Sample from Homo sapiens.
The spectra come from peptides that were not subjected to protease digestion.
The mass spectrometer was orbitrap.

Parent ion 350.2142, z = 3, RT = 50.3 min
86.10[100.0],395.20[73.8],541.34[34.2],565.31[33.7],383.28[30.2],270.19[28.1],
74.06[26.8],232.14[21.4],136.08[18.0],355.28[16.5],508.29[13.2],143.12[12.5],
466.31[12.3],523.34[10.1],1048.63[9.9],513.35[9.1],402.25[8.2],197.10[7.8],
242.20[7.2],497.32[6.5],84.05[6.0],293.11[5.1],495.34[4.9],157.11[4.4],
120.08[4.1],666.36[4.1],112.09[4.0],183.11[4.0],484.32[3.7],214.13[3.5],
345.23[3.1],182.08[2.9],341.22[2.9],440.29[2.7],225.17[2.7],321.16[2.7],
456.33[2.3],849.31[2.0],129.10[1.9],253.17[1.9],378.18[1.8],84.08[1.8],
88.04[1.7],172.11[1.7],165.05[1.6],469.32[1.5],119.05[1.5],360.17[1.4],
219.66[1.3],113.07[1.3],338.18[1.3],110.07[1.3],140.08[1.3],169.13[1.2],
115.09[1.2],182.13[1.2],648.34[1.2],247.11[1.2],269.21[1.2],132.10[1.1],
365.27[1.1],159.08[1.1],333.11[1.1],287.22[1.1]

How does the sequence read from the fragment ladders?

A neutral mass of 1047.621 Da follows from the precursor at m/z 350.2142 with charge 3+.

Reading the y ions from the C-terminus, with water plus a proton (19.018) as the start:
y1 182.08: +163.06 = Y
y2 338.18: +156.10 = R
y3 395.20: +57.02 = G
y4 508.29: +113.09 = L/I
y5 565.31: +57.02 = G
y6 666.36: +101.05 = T
From the end of the y ladder to the whole peptide (MH+): 382.27 = residues left unassigned

b ions read from the N-terminal end; the starting point is a proton (1.007):
b2 270.19: +269.18 = a gap that fits L/I + R (order open)
b3 383.28: +113.09 = L/I
b4 484.32: +101.04 = T
b5 541.34: +57.02 = G

Together the steps give <269.18>LTGLGRY, with each open stretch written as its mass. Read L as L or I.

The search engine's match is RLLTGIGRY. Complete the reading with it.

- RL: calculated 269.185, observed 269.18
The whole peptide comes to 1047.619 Da, against 1047.621 measured.

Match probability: 99%
Interpreted peaks: 74.06 immonium T, 86.10 immonium L/I, 112.09 immonium R-NH3, 136.08 immonium Y, 159.08 internal TG, 182.08 y1, 214.13 internal GR, 242.20 a2, 253.17 b2-NH3, 270.19 b2, 321.16 y2-NH3, 338.18 y2, 355.28 a3, 365.27 b3-H2O, 378.18 y3-NH3, 383.28 b3, 395.20 y3, 456.33 a4, 466.31 b4-H2O, 484.32 b4, 508.29 y4, 513.35 a5, 523.34 b5-H2O, 541.34 b5, 565.31 y5, 648.34 y6-H2O, 666.36 y6, 1048.63 precursor